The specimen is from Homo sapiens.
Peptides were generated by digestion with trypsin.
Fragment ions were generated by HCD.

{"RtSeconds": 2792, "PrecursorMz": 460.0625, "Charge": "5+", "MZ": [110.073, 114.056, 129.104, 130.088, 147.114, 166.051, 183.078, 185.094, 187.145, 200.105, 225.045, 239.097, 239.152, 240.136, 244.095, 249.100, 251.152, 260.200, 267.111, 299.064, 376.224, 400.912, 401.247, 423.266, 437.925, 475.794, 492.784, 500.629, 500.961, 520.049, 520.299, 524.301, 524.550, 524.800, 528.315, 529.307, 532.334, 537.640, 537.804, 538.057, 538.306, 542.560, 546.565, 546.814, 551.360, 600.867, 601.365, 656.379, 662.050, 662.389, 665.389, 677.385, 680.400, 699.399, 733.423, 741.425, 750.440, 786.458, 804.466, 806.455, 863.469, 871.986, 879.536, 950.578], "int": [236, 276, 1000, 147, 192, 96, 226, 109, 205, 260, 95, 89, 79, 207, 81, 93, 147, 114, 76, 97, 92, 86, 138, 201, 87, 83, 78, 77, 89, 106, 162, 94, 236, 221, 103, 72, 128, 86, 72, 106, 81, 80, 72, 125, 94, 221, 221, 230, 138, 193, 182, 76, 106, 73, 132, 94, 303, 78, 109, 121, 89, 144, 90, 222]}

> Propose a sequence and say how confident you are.
[+42.0106]-AAQKINEGLEHLAKAEKYLK
Certainty: high, 99%
Other candidates: none in contention

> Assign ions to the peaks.
Imm-H = 110.073, b1+ = 114.056, y1-H2O+ = 129.104, y1-NH3+ = 130.088, y1+ = 147.114, b2+ = 185.094, int AQ = 200.105, int NE = 244.095, int EH-H2O = 249.100, y6+++ = 251.152, y2+ = 260.200, int EH = 267.111, y6++ = 376.224, y10+++ = 400.912, y3+ = 423.266, y8++ = 475.794, y13+++ = 500.629, y13+++ M+1 = 500.961, y9++ = 532.334, y4+ = 551.360, y10++ = 600.867, y10++ M+1 = 601.365, y11-H2O++ = 656.379, y17+++ = 662.050, y5-H2O+ = 662.389, y11++ = 665.389, y5+ = 680.400, y6-H2O+ = 733.423, y13-H2O++ = 741.425, y13++ = 750.440, y14-NH3++ = 806.455, y15-NH3++ = 863.469, y15++ = 871.986, y7+ = 879.536, y8+ = 950.578

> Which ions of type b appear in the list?
b1 and b2.